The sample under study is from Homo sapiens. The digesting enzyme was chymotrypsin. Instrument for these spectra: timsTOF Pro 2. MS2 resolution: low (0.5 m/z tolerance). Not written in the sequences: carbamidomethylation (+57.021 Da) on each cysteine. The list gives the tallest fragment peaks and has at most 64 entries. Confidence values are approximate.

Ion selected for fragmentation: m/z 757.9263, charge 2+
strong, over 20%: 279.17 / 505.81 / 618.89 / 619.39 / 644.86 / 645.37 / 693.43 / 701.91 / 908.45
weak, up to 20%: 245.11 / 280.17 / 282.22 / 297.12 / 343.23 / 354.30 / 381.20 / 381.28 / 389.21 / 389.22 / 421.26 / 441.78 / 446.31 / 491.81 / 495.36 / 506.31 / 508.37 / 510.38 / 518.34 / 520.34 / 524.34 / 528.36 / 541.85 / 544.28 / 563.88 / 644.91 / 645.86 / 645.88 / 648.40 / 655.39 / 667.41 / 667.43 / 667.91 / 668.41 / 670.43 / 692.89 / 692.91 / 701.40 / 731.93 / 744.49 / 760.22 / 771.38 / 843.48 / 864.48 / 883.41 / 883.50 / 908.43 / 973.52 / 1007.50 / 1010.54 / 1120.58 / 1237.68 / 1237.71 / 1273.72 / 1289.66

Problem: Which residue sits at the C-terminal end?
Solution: Tyrosine (Y)

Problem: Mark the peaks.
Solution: 279.17 is y2+; 544.28 is y4+; 771.38 is y6+; 908.45 is y7+; 1007.50 is y8+; 1120.58 is y9+; 644.86 is y11++; 701.40 is y12++; 508.37 is b5+; 744.49 is b7+; 667.41 is b12++; 389.21 is y3-H2O+

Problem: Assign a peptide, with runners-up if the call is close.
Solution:
* LLPAIVHINHQPY | very high, 99%

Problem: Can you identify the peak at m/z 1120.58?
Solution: Peak at m/z 1120.58, assigned y9+: the last 9 residues (IVHINHQPY), charge 1+.

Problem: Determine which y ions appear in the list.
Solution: y2, y4, y6, y7, y8, y9, y11 and y12.

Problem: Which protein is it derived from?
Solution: Probable ATP-dependent RNA helicase DDX17 (DDX17, Q92841), residues 226 to 238.